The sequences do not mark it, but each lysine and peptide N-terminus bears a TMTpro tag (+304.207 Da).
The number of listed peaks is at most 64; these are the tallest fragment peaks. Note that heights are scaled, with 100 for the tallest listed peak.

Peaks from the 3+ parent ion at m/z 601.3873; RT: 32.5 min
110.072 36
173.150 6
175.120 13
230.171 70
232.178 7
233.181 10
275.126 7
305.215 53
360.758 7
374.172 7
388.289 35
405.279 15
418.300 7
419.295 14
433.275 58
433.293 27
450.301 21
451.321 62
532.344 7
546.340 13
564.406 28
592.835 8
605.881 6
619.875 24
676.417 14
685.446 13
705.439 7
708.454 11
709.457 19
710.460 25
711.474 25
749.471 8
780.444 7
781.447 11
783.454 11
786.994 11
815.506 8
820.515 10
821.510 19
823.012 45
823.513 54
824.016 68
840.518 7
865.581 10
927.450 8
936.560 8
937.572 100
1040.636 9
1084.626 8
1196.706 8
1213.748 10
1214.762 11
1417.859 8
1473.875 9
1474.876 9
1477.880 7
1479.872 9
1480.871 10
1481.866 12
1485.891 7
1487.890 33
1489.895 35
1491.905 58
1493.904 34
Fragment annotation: 305.215 (tag ion) | 374.172 (internal PEF) | 405.279 (a1) | 433.275 (b1) | 433.293 (b2^2+) | 451.321 (y1) | 546.340 (b4^2+) | 564.406 (y2) | 619.875 (b5^2+) | 676.417 (b6^2+) | 685.446 (y6^2+) | 711.474 (y3) | 840.518 (y4) | 865.581 (b2) | 937.572 (y5)
Likeliest peptide: QKPEFLK
ID confidence: firm
Modifications: only the fixed ones; Explained intensity: 35%; Residues the ladder does not order: none

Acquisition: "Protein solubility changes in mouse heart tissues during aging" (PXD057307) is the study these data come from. The sample was sourced from Mus musculus. Tissue fractions run on short SDS gels, in-gel trypsin digestion, 18-plex TMT labeling, pooled, basic pH reverse phase fractionation, nano C18 90 min gradient, Q Exactive HF data-dependent acquisition with HCD. Experimental condition: material: heart tissue; fraction: 31. Proteolysis: trypsin. The spectra come from Q Exactive HF, and fragmentation was by HCD.